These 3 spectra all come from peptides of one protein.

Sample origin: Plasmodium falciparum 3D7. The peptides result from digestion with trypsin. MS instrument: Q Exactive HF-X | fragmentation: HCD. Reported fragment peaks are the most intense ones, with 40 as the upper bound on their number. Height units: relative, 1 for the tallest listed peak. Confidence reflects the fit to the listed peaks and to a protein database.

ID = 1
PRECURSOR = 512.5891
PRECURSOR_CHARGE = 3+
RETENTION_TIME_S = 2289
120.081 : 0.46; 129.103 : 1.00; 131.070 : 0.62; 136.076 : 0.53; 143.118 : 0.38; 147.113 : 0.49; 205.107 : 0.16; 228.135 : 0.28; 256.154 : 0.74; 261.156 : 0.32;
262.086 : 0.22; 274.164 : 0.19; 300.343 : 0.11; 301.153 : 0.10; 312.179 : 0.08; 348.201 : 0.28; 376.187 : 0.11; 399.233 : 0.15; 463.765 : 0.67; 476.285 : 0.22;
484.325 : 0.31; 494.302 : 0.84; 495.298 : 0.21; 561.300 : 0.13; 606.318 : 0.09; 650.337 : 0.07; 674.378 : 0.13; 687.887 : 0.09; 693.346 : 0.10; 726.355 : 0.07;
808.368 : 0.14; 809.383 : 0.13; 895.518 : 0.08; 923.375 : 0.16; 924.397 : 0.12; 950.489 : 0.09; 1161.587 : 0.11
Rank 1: LNM(+15.99)PNFELGKDNK - confident
Interpreted peaks: 129.103 (y1-H2O) | 147.113 (y1) | 120.081 (imm. F) | 261.156 (y2) | 228.135 (b2) | 561.300 (y5) | 674.378 (y6) | 1161.587 (y10) | 376.187 (y3) | 301.153 (internal GKD) | 950.489 (y8)

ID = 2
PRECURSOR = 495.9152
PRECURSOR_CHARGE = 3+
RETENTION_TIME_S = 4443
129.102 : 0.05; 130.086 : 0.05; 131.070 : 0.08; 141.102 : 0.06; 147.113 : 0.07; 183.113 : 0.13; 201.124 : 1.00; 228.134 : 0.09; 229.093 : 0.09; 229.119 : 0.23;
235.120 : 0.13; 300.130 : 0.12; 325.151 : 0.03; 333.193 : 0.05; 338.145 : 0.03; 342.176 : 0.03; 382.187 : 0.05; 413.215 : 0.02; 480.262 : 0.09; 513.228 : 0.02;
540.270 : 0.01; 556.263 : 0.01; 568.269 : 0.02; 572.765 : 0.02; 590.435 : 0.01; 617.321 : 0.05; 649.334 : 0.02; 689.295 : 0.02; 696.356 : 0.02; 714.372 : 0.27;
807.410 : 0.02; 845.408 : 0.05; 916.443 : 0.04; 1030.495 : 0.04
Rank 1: DLLNNAMPHFWK - confident
Interpreted peaks: 201.124 (a2) | 714.372 (y5) | 229.119 (b2) | 235.120 (internal PH) | 300.130 (internal NNA) | 229.093 (internal NN) | 480.262 (y3) | 228.134 (internal LN) | 147.113 (y1) | 129.102 (y1-H2O) | 845.408 (y6) | 130.086 (y1-NH3) | 333.193 (y2) | 382.187 (y9³⁺) | 617.321 (y4) | 916.443 (y7) | 1030.495 (y8) | 342.176 (internal LNN) | 413.215 (internal LNNA) | 513.228 (internal MPHF) | 568.269 (b10-H2O²⁺)

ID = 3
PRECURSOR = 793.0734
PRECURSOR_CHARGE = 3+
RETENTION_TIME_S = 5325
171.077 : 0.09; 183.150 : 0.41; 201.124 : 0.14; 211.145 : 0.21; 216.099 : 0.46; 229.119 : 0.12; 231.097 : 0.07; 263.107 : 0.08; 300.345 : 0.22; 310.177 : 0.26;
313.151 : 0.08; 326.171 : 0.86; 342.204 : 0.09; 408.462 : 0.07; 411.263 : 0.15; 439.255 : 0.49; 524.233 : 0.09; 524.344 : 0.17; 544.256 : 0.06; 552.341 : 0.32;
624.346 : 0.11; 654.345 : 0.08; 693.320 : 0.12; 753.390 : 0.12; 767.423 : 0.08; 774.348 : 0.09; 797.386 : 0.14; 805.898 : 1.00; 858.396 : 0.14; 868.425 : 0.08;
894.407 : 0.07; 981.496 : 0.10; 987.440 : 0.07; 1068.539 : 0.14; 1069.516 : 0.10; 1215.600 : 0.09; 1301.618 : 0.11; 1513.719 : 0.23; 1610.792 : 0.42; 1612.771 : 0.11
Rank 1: TNPLDLLPPSNFSLDEWKYK - confident
Interpreted peaks: 805.898 (y13²⁺) | 326.171 (internal PLD) | 439.255 (internal PLDL) | 216.099 (b2) | 1610.792 (y13) | 183.150 (internal PL-CO) | 552.341 (internal PLDLL) | 310.177 (y2) | 1513.719 (y12) | 211.145 (internal PL) | 1068.539 (y8) | 201.124 (internal SL) | 797.386 (y13-NH3²⁺) | 753.390 (y5) | 229.119 (internal LD) | 624.346 (y4) | 981.496 (y7) | 342.204 (internal LDL) | 524.233 (b5-NH3) | 1215.600 (y9) | 767.423 (b7) | 313.151 (b3) | 868.425 (y6) | 654.345 (b6)

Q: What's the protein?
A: Elongation factor 1-gamma, putative (PF3D7_1338300, A0A5K1K967).

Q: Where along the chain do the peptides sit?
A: LNMPNFELGKDNK (28-40), TNPLDLLPPSNFSLDEWKYK (252-271), DLLNNAMPHFWK (277-288).

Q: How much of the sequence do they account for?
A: Of the 411 residues in the protein, the peptides cover 45, or 11%.